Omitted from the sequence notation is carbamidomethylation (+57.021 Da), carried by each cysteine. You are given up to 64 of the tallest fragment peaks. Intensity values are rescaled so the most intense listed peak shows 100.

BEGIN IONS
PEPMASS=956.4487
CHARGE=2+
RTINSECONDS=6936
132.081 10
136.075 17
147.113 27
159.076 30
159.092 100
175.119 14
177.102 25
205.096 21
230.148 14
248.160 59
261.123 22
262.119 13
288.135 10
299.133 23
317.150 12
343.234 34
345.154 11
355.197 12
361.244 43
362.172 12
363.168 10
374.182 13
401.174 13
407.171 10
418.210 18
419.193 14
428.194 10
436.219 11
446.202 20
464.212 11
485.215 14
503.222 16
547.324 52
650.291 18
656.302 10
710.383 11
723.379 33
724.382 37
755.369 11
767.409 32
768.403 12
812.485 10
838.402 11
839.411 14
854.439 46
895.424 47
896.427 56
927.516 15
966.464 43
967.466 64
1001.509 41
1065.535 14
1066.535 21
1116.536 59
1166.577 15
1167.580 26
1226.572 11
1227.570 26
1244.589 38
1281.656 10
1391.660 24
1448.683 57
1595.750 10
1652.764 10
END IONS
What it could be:
  TGTGFGFQDFSGYWLTK 0.99
PTMs: none
Elemental formula: C91H122N20O26
Calculated monoisotopic mass: 1910.8839 Da
Precursor error: -0.6 ppm
Cleavages seen: 15 of 16
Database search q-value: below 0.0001
Source protein: Glycogen synthase (glgA, Q8CWX0)
Position in protein: 415-431
Protein's organism: Streptococcus mutans
Neutral mass: 1910.883 Da
Residues whose order the peaks leave open: T1-G2
Peak labels: imm W 159.09 | y9 1116.54 | y2 248.16 | y12 1448.68 | y4 547.32 | y7 854.44 | y3 361.24 | y8 1001.51 | y10 1244.59 | y3-H2O 343.23 | y6 767.41 | b2 159.08 | y1 147.11 | y10-NH3 1227.57 | int. GF-CO 177.10 | y11 1391.66 | b4-H2O 299.13 | int. GF 205.10 | b5-H2O 446.20 | b7-H2O 650.29 | imm Y 136.08 | b6-H2O 503.22 | y2-H2O 230.15 | int. GFG 262.12 | a5 436.22 | b5 464.21 | y10-H2O 1226.57 | y5 710.38 | int. GTGF 363.17 | y13 1595.75 | y14 1652.76 | int. GYW 407.17

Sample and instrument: Sample species: Streptococcus mutans serotype C. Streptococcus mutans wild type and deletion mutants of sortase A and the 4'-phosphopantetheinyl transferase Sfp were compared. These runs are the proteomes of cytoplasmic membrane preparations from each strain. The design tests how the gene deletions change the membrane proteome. Conditions of this sample: material: cytoplasmic membrane; medium: Terleckyj defined medium; genotype: sfp deletion. Protease: trypsin. The measurements were made on Q Exactive HF.